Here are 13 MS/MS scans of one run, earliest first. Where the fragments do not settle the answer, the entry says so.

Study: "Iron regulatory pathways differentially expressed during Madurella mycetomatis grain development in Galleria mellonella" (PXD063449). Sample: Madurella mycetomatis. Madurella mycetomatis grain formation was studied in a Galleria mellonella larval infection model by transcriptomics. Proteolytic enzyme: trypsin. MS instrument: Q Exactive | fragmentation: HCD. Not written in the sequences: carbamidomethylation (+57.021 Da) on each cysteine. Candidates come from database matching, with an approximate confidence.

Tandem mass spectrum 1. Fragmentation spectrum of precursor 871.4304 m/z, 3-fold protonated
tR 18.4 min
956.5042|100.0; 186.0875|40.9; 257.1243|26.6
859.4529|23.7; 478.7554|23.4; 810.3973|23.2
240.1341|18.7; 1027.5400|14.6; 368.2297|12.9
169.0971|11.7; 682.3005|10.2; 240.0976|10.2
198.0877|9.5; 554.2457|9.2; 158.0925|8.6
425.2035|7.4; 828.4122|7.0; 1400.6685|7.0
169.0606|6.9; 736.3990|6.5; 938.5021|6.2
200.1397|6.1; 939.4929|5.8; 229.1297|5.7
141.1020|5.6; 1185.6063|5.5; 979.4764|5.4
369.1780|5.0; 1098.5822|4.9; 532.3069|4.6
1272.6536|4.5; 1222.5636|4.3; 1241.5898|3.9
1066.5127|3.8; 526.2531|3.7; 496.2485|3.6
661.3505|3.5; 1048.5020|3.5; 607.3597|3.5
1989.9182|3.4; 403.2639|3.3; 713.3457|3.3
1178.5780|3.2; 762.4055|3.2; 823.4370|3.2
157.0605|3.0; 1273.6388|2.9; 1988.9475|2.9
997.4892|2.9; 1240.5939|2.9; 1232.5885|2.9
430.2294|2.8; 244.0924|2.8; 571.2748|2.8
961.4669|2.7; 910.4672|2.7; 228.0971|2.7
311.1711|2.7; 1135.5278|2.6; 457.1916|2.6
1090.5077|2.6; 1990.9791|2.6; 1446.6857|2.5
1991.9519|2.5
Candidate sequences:
  NAAPAAKPAAESSSSSSAAPPTEEQKK - 99%
Mods: none; Calculated mass: 2611.2726 Da; Precursor mass error: -1.2 ppm; Protein's organism: Madurella mycetomatis
Assignments: y8 at 956.50, b2 at 186.09, b3 at 257.12, y7 at 859.45, y8^2 at 478.76, AAP internal at 240.13, y9 at 1027.54, PAAK internal at 368.23, AP internal at 169.10, PPTEEQ internal at 682.30, b3-NH3 at 240.10, PPTEE internal at 554.25, a2 at 158.09, PPTE internal at 425.20, b2-NH3 at 169.06, y8-H2O at 938.50, AK internal at 200.14, y8-NH3 at 939.49, a3 at 229.13, AP-CO internal at 141.10, y11 at 1185.61, PAAE internal at 369.18, y10 at 1098.58, y4 at 532.31, y12 at 1272.65, b6 at 496.25, y5 at 661.35, y3 at 403.26, PTEEQK internal at 713.35, y24^2 at 1178.58, y6 at 762.41, y20 at 1988.95, y26-H2O^2 at 1240.59, y7^2 at 430.23, AAPA internal at 311.17, PTEE internal at 457.19, y14 at 1446.69

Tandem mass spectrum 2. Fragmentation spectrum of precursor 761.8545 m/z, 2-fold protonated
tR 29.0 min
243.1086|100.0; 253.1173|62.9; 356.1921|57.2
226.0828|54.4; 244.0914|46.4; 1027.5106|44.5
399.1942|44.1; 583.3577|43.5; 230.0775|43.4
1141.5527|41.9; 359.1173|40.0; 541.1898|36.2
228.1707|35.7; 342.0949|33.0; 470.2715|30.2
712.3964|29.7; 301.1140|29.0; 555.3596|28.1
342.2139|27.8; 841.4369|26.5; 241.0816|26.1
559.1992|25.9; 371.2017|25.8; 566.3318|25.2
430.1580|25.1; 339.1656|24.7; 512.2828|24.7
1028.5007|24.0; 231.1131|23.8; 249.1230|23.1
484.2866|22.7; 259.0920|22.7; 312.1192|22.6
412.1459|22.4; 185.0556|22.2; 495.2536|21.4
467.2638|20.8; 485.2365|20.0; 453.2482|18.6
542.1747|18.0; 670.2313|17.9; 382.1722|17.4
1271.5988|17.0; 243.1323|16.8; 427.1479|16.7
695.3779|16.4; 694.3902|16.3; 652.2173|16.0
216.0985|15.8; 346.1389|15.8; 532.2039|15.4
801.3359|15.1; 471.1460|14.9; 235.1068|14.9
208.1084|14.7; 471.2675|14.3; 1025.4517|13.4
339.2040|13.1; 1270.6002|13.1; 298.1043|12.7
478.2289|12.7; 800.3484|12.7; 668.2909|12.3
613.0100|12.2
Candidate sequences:
  VKNQIEEADNEFS - 99%
Mods: none; Calculated mass: 1521.6947 Da; Precursor mass error: -0.2 ppm; Protein's organism: Madurella mycetomatis
Assignments: y2 at 253.12, NQI internal at 356.19, b9 at 1027.51, b5 at 583.36, b10 at 1141.55, DNE internal at 359.12, b2 at 228.17, b4 at 470.27, b6 at 712.40, ADN internal at 301.11, a5 at 555.36, b3 at 342.21, b7 at 841.44, KNQ internal at 371.20, b5-NH3 at 566.33, EADN internal at 430.16, KNQI internal at 484.29, NQIE internal at 485.24, b4-NH3 at 453.25, b11 M+1 at 1271.60, b6-NH3 at 695.38, b6-H2O at 694.39, y2-H2O at 235.11, b11 at 1270.60

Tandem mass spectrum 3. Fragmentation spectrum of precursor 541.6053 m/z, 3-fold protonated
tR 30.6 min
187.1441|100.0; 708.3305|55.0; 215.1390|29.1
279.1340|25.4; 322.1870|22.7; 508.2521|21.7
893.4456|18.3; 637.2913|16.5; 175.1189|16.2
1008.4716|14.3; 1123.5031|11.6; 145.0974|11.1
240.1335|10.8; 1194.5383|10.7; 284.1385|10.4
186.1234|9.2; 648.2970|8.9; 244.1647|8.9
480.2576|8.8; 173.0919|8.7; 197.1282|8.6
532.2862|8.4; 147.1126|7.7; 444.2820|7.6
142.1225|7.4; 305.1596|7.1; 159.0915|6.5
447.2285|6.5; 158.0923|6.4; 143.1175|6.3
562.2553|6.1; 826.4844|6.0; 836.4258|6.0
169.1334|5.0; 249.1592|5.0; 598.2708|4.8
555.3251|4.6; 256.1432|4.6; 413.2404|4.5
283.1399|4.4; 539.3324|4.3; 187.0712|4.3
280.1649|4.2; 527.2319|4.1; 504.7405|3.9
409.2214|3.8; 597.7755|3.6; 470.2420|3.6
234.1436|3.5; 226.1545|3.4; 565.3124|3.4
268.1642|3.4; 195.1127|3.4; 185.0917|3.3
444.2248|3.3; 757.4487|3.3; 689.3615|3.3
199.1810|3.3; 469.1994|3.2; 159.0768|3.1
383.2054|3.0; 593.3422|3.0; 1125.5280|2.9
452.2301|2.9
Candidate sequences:
  TLLTADDGKAEGEFR - 99%
Mods: none; Calculated mass: 1621.7948 Da; Precursor mass error: -0.4 ppm; Protein's organism: Madurella mycetomatis
Assignments: a2 at 187.14, y6 at 708.33, b2 at 215.14, y2 at 322.19, y4 at 508.25, y8 at 893.45, y5 at 637.29, y1 at 175.12, y9 at 1008.47, y10 at 1123.50, TA-CO internal at 145.10, y11 at 1194.54, GK internal at 186.12, y12^2 at 648.30, TA internal at 173.09, b2-H2O at 197.13, y2-NH3 at 305.16, y8^2 at 447.23, y1-NH3 at 158.09, y10^2 at 562.26, y7 at 836.43, AD internal at 187.07, y9^2 at 504.74, y11^2 at 597.78, AD-CO internal at 159.08

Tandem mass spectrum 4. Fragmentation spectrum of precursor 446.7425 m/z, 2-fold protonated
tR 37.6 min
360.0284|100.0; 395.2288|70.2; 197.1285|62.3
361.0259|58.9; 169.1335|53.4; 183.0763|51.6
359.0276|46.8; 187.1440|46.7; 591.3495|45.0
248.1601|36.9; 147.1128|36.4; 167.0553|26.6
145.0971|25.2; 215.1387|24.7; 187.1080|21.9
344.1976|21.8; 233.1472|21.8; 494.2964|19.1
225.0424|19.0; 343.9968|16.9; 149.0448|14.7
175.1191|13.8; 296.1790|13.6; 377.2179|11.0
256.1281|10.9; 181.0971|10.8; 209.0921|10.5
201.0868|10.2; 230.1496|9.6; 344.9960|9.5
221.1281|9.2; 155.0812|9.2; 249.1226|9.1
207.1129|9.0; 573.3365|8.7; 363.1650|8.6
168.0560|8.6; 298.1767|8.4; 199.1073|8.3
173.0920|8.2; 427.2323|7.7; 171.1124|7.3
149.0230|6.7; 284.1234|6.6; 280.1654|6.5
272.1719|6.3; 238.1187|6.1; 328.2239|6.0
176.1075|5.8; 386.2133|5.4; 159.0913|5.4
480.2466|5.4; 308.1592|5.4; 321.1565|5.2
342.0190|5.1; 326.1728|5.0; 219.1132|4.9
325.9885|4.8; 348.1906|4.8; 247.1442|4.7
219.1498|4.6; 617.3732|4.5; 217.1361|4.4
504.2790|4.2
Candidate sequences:
  (ac)-SATPVFTK - 99%
Mods: acetylation on the N-terminus; Calculated mass: 891.4702 Da; Precursor mass error: +0.3 ppm; Protein's organism: Madurella mycetomatis
Assignments: y3 at 395.23, b2-H2O at 183.08, y5 at 591.35, y2 at 248.16, y1 at 147.11, PVF internal at 344.20, y4 at 494.30, y5^2 at 296.18, y3-H2O at 377.22, b2 at 201.09, y2-H2O at 230.15, y5-H2O at 573.34, TPV internal at 298.18, a2 at 173.09, b3-H2O at 284.12, TPV-H2O internal at 280.17, b5-H2O at 480.25, VFT internal at 348.19

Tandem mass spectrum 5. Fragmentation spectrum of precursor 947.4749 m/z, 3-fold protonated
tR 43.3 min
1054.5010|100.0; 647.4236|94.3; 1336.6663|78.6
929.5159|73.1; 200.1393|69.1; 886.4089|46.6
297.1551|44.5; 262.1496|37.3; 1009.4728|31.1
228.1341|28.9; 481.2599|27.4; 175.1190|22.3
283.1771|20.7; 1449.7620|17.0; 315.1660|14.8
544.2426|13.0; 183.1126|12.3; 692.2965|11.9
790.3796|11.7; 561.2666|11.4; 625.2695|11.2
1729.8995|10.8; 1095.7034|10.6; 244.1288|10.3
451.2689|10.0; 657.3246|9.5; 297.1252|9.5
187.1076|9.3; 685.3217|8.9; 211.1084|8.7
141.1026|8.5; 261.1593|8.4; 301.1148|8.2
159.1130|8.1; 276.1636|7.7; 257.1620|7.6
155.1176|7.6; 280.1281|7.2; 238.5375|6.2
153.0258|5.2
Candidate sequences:
  NISVGASATSSVSTELPGKPAPPPSMDSR - 90%
Mods: none; Calculated mass: 2839.4022 Da; Precursor mass error: +0.2 ppm; Protein's organism: Madurella mycetomatis
Assignments: y10 at 1054.50, y13 at 1336.67, a2 at 200.14, y8 at 886.41, b3-H2O at 297.16, y2 at 262.15, b2 at 228.13, y1 at 175.12, PGK internal at 283.18, y14 at 1449.76, b3 at 315.17, y6 at 692.30, SVG internal at 244.13, PGKPA internal at 451.27, SV internal at 187.11, b2-NH3 at 211.11, SV-CO internal at 159.11

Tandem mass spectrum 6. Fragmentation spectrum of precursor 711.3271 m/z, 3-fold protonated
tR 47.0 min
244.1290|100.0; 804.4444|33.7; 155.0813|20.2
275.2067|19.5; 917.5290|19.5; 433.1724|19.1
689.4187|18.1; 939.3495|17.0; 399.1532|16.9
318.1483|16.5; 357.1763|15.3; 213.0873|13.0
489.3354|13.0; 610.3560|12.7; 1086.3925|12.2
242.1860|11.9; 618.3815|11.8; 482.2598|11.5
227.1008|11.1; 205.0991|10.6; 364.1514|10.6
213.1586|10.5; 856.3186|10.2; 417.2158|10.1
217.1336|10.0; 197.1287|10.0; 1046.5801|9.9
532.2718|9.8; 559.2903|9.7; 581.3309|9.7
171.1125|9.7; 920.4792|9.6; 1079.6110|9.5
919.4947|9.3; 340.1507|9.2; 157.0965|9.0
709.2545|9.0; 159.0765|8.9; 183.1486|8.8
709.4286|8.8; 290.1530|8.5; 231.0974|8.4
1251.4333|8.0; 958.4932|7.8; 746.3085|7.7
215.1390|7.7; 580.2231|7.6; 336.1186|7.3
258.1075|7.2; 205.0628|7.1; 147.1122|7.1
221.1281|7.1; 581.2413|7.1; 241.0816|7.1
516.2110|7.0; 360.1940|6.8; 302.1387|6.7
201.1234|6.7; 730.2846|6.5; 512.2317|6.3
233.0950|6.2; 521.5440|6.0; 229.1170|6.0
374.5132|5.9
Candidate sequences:
  FPGYDM(ox)ETEELDAETLKK - 90%
  FP(ox)GYDMETEELDAETLKK - 5%
The peaks do not settle the modification site.
Mods: oxidation on M6; Calculated mass: 2130.9667 Da; Precursor mass error: -3.4 ppm; Protein's organism: Madurella mycetomatis
Assignments (top candidate): y7 at 804.44, y2 at 275.21, y8 at 917.53, PGYD internal at 433.17, y6 at 689.42, b8-H2O at 939.35, y4 at 489.34, b9 at 1086.39, y5 at 618.38, b7 at 856.32, a2 at 217.13, y9 at 1046.58, b6-H2O at 709.25, GYD internal at 336.12, y1 at 147.11

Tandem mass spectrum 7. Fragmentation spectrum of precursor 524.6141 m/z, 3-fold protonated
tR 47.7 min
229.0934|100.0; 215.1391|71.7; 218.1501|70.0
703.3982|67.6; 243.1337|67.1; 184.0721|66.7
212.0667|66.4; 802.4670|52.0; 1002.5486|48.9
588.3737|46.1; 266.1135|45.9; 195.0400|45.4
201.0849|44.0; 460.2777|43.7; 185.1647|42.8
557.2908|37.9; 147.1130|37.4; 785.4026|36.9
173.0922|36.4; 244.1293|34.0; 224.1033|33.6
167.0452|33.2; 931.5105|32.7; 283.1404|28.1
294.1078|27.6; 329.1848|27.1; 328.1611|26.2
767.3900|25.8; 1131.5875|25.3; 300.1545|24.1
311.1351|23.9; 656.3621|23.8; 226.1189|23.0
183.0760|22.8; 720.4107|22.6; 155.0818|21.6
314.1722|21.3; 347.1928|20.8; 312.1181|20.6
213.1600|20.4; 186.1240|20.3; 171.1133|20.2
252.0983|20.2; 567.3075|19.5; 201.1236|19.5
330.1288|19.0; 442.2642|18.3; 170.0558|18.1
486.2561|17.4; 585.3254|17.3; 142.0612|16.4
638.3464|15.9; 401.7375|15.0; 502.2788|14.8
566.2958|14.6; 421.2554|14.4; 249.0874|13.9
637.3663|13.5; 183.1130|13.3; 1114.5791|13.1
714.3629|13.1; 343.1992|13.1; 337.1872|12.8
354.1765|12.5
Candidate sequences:
  NNVLEAEVDKLEAK - 99%
Mods: none; Calculated mass: 1570.8203 Da; Precursor mass error: +0.1 ppm; Protein's organism: Madurella mycetomatis
Assignments: b2 at 229.09, LE-CO internal at 215.14, y2 at 218.15, y6 at 703.40, LE internal at 243.13, b2-NH3 at 212.07, y7 at 802.47, y9 at 1002.55, y5 at 588.37, y4 at 460.28, VL-CO internal at 185.16, y10-H2O^2 at 557.29, y1 at 147.11, DK internal at 244.13, y8 at 931.51, y3-H2O at 329.18, b3 at 328.16, y10 at 1131.59, AEV internal at 300.15, b3-NH3 at 311.14, LEA internal at 314.17, y3 at 347.19, EAE-H2O internal at 312.12, VL internal at 213.16, y2-NH3 at 201.12, EAE internal at 330.13, y4-H2O at 442.26, DKLE internal at 486.26, y7^2 at 401.74, y10^2 at 566.30, y6-H2O^2 at 343.20

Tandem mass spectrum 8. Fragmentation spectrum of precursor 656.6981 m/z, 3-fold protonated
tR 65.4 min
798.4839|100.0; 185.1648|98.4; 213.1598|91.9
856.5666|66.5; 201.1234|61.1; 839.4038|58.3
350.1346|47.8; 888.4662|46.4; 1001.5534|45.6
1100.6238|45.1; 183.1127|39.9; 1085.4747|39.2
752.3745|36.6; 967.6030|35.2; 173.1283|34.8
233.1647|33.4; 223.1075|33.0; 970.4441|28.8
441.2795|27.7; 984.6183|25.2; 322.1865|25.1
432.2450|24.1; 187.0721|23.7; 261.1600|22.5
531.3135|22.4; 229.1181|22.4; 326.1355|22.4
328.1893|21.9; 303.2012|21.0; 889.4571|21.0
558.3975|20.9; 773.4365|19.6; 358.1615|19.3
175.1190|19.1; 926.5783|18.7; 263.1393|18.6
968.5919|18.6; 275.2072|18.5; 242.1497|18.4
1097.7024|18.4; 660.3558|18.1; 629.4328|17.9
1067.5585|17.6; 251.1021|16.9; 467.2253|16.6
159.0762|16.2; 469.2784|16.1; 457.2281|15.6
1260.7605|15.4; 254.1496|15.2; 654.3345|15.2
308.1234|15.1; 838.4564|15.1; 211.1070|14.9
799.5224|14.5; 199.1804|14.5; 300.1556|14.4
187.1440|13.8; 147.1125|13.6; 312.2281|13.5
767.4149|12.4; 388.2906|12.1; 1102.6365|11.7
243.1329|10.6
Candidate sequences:
  ASISYGEYLQGGLAGLIKK - 99%
Mods: none; Calculated mass: 1967.0728 Da; Precursor mass error: -0.2 ppm; Protein's organism: Madurella mycetomatis
Assignments: y9 at 856.57, y10 at 984.62, y5 at 558.40, y2 at 275.21, y11 at 1097.70, y6 at 629.43, b2 at 159.08, y12 at 1260.76, b3-H2O at 254.15, y1 at 147.11, y3 at 388.29
Looks chimeric with: IVVLDIEVEGVK, 2+, precursor 656.89. Ions: b2 at 213.16, y3 at 303.20, b3 at 312.23, y4 at 432.25, y5 at 531.31, y6 at 660.36, y7 at 773.44, y8 at 888.47, y9 at 1001.55, y10 at 1100.62

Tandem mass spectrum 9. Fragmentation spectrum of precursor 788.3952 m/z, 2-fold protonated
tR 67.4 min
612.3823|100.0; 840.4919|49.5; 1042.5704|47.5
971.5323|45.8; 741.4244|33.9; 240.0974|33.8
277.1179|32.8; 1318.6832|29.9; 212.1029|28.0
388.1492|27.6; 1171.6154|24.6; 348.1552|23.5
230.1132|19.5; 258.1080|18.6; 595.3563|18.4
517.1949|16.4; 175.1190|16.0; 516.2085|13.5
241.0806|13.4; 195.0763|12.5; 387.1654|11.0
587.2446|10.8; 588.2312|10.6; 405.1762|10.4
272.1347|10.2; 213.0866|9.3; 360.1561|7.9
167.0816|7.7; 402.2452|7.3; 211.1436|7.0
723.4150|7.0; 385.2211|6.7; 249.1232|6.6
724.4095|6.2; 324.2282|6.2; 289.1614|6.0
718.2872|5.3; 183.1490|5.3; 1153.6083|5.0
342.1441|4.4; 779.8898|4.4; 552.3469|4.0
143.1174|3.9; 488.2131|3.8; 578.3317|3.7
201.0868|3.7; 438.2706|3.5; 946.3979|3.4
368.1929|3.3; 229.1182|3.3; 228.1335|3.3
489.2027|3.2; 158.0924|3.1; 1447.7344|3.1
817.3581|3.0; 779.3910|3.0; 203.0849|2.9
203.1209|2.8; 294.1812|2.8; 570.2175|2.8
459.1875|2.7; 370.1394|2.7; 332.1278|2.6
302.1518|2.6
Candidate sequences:
  QEFEAMVEPLLNR - 99%
Mods: none; Calculated mass: 1574.7763 Da; Precursor mass error: -0.3 ppm; Protein's organism: Madurella mycetomatis
Assignments: y5 at 612.38, y7 at 840.49, y9 at 1042.57, y8 at 971.53, y6 at 741.42, b2-H2O at 240.10, EF internal at 277.12, y11 at 1318.68, b3-NH3 at 388.15, y10 at 1171.62, FEA internal at 348.16, a2 at 230.11, b2 at 258.11, y5-NH3 at 595.36, b4-NH3 at 517.19, y1 at 175.12, b4-H2O at 516.21, b2-NH3 at 241.08, b3-H2O at 387.17, b5-H2O at 587.24, b5-NH3 at 588.23, b3 at 405.18, y2-NH3 at 272.13, MVE internal at 360.16, y3 at 402.25, PL internal at 211.14, y6-H2O at 723.42, y3-NH3 at 385.22, EF-CO internal at 249.12, PLL internal at 324.23, y2 at 289.16, b6-H2O at 718.29, PL-CO internal at 183.15, y10-H2O at 1153.61, parent-H2O^2 M+1 at 779.89, EA internal at 201.09, PLLN internal at 438.27, b8-H2O at 946.40, VE internal at 229.12, LN internal at 228.13, y1-NH3 at 158.09, y12 at 1447.73, b7-H2O at 817.36, parent-H2O^2 at 779.39, AM internal at 203.08, EAM internal at 332.13, AMV internal at 302.15

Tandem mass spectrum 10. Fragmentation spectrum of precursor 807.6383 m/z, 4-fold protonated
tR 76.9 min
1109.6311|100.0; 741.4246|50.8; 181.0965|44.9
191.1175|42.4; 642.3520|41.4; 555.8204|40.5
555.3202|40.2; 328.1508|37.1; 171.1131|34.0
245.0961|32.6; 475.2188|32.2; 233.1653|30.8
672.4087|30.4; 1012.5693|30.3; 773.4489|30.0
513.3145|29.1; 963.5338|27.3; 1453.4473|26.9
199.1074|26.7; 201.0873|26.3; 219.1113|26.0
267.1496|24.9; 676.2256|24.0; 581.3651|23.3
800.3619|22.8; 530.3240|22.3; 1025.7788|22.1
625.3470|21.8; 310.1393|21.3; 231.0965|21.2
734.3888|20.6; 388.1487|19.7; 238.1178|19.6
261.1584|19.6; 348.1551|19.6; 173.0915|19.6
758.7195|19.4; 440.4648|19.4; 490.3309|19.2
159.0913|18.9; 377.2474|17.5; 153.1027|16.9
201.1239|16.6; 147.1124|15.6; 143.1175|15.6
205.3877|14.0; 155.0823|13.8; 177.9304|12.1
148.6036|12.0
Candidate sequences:
  AFMTDDGLPM(ox)PTEFFLSSDPSAIVEHTKK - 45%
  AFM(ox)TDDGLPMPTEFFLSSDPSAIVEHTKK - 40%
The peaks do not settle the modification site.
Protein's organism: Madurella mycetomatis
Assignments (top candidate): y10 at 1109.63, y6 at 741.42, a2 at 191.12, y5 at 642.35, y10^2 M+1 at 555.82, y10^2 at 555.32, PTE internal at 328.15, PTEF internal at 475.22, y9 at 1012.57, y4 at 513.31, b2 at 219.11, PTE-H2O internal at 310.14, y1 at 147.11

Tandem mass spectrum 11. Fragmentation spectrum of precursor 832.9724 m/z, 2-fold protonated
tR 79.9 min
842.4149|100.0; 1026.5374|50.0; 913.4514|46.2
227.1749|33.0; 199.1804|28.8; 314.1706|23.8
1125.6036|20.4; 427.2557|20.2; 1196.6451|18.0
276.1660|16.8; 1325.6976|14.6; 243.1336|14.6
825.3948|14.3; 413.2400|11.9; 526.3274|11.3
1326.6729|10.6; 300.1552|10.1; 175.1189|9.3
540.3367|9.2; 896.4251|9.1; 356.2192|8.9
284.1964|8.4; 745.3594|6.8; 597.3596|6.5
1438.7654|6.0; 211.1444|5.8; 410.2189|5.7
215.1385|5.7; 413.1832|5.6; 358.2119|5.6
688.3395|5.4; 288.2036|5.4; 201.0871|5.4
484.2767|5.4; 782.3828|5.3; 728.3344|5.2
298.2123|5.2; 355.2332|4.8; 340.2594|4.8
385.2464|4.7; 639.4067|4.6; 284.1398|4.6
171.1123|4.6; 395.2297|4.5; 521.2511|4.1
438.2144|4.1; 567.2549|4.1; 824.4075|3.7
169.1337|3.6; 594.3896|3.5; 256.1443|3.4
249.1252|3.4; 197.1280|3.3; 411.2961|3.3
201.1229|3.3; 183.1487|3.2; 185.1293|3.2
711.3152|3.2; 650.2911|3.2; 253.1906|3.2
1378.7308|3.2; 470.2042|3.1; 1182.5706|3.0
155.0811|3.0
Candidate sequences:
  ILIEAVLAPGPWETR - 99%
Mods: none; Calculated mass: 1663.9297 Da; Precursor mass error: +0.3 ppm; Protein's organism: Madurella mycetomatis
Assignments: y7 at 842.41, y9 at 1026.54, y8 at 913.45, b2 at 227.17, a2 at 199.18, IEA internal at 314.17, y10 at 1125.60, LIEA internal at 427.26, y11 at 1196.65, y2 at 276.17, IE internal at 243.13, y7-NH3 at 825.39, IEAV internal at 413.24, EAV internal at 300.16, y1 at 175.12, b5 at 540.34, y8-NH3 at 896.43, LIE internal at 356.22, AVL internal at 284.20, y6 at 745.36, y13 at 1438.77, IE-CO internal at 215.14, PWE internal at 413.18, y5 at 688.34, EA internal at 201.09, y6-NH3 at 728.33, b3 at 340.26, b6 at 639.41, PW internal at 284.14, AV internal at 171.11, PGPW internal at 438.21, PGPWE internal at 567.25, y7-H2O at 824.41, PW-CO internal at 256.14, GPWE internal at 470.20, PG internal at 155.08
Looks chimeric with: ALIGEDLKDISIDAESLGIPVYDTNTGKDIR, 4+, precursor 833.69. Ions: b2 at 185.13, y2 at 288.20, b3 at 298.21, b4 at 355.23, b5 at 484.28, y10 at 1182.57

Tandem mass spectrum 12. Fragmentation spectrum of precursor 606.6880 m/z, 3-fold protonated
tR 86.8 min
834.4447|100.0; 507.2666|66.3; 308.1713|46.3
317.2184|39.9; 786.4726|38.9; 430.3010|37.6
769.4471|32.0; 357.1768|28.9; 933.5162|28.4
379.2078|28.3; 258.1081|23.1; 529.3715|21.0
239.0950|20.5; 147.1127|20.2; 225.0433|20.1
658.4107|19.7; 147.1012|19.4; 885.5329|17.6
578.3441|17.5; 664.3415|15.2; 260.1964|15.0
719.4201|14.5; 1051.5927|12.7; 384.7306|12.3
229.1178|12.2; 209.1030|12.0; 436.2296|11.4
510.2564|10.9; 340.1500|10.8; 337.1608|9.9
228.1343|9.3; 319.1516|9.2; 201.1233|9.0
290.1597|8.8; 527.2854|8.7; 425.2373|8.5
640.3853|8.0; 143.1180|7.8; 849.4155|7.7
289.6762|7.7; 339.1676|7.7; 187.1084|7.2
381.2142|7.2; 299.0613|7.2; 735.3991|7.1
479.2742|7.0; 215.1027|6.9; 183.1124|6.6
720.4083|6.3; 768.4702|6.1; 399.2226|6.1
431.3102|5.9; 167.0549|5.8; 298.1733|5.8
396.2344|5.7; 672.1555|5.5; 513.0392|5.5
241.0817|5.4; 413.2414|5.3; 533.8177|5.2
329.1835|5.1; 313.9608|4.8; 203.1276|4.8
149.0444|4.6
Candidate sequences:
  AVHAQVLDVVQEVLGLK - 99%
Mods: none; Calculated mass: 1817.0411 Da; Precursor mass error: +0.6 ppm; Protein's organism: Madurella mycetomatis
Assignments: b8 at 834.44, b5 at 507.27, b3 at 308.17, y3 at 317.22, y7 at 786.47, y4 at 430.30, y7-NH3 at 769.45, VQE internal at 357.18, b9 at 933.52, b4 at 379.21, QE internal at 258.11, y5 at 529.37, y1 at 147.11, y6 at 658.41, y8 at 885.53, y2 at 260.20, b7 at 719.42, y7-H2O^2 at 384.73, LD internal at 229.12, HA internal at 209.10, VHAQ internal at 436.23, HAQ internal at 337.16, QV internal at 228.13, LD-CO internal at 201.12, b3-H2O at 290.16, a2 at 143.12, VQE-H2O internal at 339.17, DV-CO internal at 187.11, a5 at 479.27, DV internal at 215.10, EVLG internal at 399.22

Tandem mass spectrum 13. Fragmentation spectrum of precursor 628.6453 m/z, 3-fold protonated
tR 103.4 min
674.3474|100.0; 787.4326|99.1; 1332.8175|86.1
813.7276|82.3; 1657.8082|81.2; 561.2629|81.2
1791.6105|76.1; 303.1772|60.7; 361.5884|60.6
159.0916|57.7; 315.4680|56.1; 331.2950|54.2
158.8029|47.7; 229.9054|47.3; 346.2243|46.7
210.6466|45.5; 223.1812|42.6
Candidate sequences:
  FDMEGFLSAVILEEQR - 90%
Mods: none; Calculated mass: 1882.9135 Da; Precursor mass error: +0.3 ppm; Protein's organism: Madurella mycetomatis
Assignments: y5 at 674.35, y6 at 787.43, y4 at 561.26, y2 at 303.18